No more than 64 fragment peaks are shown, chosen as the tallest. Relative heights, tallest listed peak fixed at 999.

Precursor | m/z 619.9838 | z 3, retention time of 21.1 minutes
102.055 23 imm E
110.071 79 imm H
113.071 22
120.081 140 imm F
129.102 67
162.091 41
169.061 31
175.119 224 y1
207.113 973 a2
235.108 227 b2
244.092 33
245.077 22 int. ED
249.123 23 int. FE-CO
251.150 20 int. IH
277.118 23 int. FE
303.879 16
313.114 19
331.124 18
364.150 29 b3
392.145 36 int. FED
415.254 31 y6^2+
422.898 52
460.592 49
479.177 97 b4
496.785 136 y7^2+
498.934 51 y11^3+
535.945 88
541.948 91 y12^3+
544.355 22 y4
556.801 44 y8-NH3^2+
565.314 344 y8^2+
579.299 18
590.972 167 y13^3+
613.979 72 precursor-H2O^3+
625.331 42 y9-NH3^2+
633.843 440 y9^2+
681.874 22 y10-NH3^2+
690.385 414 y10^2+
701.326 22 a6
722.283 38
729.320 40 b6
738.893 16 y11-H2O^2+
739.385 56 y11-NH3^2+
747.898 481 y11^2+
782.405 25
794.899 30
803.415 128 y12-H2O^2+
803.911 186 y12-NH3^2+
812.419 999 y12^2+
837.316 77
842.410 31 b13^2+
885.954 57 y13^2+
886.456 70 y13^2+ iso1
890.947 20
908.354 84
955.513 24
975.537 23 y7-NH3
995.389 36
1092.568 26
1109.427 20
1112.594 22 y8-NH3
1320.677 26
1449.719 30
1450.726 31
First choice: SFEDIHHYREQIKR (99%)
PTMs: none
Chemical formula: C82H124N26O24
Precursor error: +0.7 ppm
Share of listed intensity explained: 87%
Cleavages seen: 10 of 13
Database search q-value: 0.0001
Protein match: GTPase KRas (KRAS, P01116)
Position in protein: 89-102
Species: Homo sapiens
Neutral mass: 1856.930 Da

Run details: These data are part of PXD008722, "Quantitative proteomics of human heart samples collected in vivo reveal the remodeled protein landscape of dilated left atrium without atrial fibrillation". Origin (species): Homo sapiens. Experimental condition: material: right atrium biopsy; clinical group: mitral valve regurgitation; fraction: 2. Protein digestion was performed with trypsin. The fragmentation method was HCD, and the measurements were made on Q Exactive.